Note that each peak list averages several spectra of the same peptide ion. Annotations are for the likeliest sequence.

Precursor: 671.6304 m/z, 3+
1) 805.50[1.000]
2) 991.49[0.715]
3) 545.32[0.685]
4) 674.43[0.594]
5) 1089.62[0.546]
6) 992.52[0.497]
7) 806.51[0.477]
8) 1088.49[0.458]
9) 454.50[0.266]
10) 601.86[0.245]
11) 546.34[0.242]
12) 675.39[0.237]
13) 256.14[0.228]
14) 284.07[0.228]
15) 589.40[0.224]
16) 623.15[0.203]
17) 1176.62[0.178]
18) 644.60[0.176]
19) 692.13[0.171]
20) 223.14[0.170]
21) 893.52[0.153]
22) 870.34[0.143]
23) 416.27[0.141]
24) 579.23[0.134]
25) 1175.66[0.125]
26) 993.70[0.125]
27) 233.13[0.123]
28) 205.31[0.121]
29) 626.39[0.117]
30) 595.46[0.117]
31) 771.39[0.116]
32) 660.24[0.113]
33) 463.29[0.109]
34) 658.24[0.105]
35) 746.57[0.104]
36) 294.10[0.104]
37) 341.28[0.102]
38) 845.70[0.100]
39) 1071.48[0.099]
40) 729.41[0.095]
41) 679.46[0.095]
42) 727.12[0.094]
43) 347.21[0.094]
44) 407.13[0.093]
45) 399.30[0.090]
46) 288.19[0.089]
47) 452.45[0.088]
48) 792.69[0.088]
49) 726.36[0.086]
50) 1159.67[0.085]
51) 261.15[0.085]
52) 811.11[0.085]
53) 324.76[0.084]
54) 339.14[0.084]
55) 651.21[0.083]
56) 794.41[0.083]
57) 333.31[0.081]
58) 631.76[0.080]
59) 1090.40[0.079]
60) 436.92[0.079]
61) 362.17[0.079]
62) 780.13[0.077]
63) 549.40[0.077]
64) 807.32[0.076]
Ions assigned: a2 at 223.14 | b2-H2O at 233.13 | y2 at 288.19 | b3-H2O at 347.21 | y3-NH3 at 399.30 | y3 at 416.27 | b9++ at 463.29 | y4 at 545.32 | y4 isotope at 546.34 | b5-NH3 at 549.40 | b6 at 623.15 | y5 at 674.43 | y5 isotope at 675.39 | y6 at 805.50 | y6 isotope at 806.51 | y7 at 991.49 | y7 isotope at 992.52 | y8 at 1088.49 | y9 at 1175.66
Proposed peptide: YSNSNGSQSPWMEEQIR
Estimated probability: 99%
PTMs: none
Calculated mass: 2011.8694 Da
Share of listed intensity explained: 51%
Taxon: Escherichia coli
Residues the ladder does not order: Y1-G6, S7-Q8, I16-R17

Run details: The sample material stems from Escherichia coli. Fragmentation | HCD. Fragment masses are of low resolution, good to about 0.5 m/z.